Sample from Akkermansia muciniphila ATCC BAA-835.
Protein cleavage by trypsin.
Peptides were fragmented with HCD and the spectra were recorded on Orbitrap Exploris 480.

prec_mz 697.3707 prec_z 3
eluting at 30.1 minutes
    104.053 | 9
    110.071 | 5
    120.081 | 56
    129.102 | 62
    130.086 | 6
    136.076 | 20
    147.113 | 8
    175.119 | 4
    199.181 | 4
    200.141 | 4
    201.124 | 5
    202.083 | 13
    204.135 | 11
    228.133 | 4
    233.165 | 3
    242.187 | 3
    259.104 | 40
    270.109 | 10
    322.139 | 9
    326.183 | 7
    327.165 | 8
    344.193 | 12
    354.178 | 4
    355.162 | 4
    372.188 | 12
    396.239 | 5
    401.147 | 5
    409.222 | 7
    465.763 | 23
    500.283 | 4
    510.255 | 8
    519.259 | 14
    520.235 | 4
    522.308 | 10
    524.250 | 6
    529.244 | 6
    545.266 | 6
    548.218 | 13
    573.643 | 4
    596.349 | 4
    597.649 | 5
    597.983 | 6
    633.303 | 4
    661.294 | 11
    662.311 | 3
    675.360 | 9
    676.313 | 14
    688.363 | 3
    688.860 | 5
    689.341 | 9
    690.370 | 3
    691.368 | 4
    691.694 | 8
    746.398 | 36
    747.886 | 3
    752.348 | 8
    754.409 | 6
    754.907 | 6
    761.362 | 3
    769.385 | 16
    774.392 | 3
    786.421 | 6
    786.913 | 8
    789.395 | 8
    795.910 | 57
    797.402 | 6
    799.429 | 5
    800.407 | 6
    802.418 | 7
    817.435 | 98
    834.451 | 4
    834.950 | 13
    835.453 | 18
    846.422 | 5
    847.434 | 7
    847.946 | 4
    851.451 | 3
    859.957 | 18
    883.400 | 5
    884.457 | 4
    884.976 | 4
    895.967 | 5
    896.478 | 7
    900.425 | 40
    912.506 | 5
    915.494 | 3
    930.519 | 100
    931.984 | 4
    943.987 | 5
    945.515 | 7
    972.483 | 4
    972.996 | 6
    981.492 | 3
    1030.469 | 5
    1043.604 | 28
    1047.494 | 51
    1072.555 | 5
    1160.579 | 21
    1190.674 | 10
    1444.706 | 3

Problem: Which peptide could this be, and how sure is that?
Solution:
  SNGLKPGDMFIIAARPSMGK [near certain]

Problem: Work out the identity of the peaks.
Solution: imm. M (104.05); imm. F (120.08); y1-H2O (129.10); y1-NH3 (130.09); y1 (147.11); b2 (202.08); y2 (204.14); internal-LK (242.19); b3 (259.10); internal-PGD (270.11); a4 (344.19); b4-H2O (354.18); b4-NH3 (355.16); b4 (372.19); internal-PGDM (401.15); y8++ (409.22); y9++ (465.76); b5 (500.28); y5 (519.26); y10++ (522.31); b10++ (524.25); internal-PGDMF (548.22); y6 (675.36); parent-H2O+++ (691.37); parent-NH3+++ (691.69); y7 (746.40); b8 (769.39); b15++ (786.42); y15-H2O++ (786.91); y15++ (795.91); y8-H2O (799.43); y8-NH3 (800.41); y8 (817.44); b16++ (834.95); b16++ 13C (835.45); y16-NH3++ (851.45); y16++ (859.96); b9-NH3 (883.40); b9 (900.43); y9-H2O (912.51); y9 (930.52); b18++ (943.99); b10-NH3 (1030.47); y10 (1043.60); b10 (1047.49); b11 (1160.58); y11 (1190.67)

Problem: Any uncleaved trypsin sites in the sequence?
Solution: No missed cleavages.

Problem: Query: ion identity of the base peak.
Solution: Peak m/z 930.519 -> y9: the last 9 residues (IAARPSMGK), charge 1+.

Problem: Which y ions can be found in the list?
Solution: y1, y2, y5, y6, y7, y8, y9, y10, y11, y15 and y16.

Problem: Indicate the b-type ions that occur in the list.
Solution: b2, b3, b4, b5, b8, b9, b10, b11, b15, b16 and b18.